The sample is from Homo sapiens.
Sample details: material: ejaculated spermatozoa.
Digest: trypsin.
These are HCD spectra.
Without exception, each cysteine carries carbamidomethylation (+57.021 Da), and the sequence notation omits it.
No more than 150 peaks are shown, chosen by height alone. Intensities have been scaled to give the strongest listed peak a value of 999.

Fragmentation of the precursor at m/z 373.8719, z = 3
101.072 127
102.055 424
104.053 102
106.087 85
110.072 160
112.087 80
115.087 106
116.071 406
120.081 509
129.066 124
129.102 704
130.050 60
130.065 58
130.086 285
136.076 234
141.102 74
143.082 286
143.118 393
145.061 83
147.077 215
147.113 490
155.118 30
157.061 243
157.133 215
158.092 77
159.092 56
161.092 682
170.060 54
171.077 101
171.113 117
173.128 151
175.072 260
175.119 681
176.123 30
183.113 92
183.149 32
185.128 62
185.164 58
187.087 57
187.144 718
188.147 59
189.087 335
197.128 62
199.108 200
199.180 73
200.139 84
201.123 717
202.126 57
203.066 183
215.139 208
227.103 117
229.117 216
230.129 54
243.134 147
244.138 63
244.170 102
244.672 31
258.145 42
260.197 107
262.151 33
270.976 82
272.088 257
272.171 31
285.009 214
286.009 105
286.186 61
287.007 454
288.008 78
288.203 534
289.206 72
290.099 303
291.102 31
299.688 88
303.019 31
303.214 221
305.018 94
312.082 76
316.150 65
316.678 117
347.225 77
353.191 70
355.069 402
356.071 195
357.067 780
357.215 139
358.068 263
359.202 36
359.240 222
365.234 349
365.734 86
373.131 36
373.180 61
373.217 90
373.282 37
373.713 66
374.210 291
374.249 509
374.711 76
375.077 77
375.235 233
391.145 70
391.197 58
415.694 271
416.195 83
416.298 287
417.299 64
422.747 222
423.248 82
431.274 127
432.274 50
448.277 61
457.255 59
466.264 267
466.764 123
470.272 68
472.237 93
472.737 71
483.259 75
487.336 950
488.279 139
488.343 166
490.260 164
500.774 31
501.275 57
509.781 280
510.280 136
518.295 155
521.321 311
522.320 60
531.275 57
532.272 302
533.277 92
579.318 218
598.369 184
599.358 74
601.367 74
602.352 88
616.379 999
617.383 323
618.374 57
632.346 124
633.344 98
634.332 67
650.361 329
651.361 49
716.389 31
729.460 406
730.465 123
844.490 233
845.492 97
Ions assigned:
* 102.055 = imm(E)
* 112.087 = imm(R-NH3)
* 129.102 = y1-H2O
* 130.086 = y1-NH3
* 147.113 = y1
* 161.092 = a2
* 171.077 = b2-H2O
* 189.087 = b2
* 200.139 = y3-NH3++
* 244.170 = y4++
* 244.672 = y4++ M+1
* 272.088 = int SSD-H2O
* 286.186 = y2-NH3
* 290.099 = int SSD
* 291.102 = int SSD M+1
* 299.688 = y5-H2O++
* 303.214 = y2
* 316.150 = int SDL
* 365.234 = y6++
* 365.734 = y6++ M+1
* 391.145 = b4
* 416.298 = y3
* 417.299 = y3 M+1
* 422.747 = y7++
* 423.248 = y7++ M+1
* 457.255 = y8-H2O++
* 466.264 = y8++
* 466.764 = y8++ M+1
* 470.272 = int EALR
* 487.336 = y4
* 488.343 = y4 M+1
* 500.774 = y9-H2O++
* 509.781 = y9++
* 510.280 = y9++ M+1
* 598.369 = y5-H2O
* 616.379 = y5
* 617.383 = y5 M+1
* 729.460 = y6
* 730.465 = y6 M+1
* 844.490 = y7
* 845.492 = y7 M+1
Interpretation: TSSDLEALRK
Certainty: 99%
Formula: C46H82N14O18 | Monoisotopic mass: 1118.5932 Da | Error: +0.6 ppm | Cleavages seen: 9 of 9 | From protein: Coiled-coil domain-containing protein 39 (CCDC39, Q9UFE4) | Species: Homo sapiens | Precursor neutral mass: 1118.594 Da | Order taken from the database: none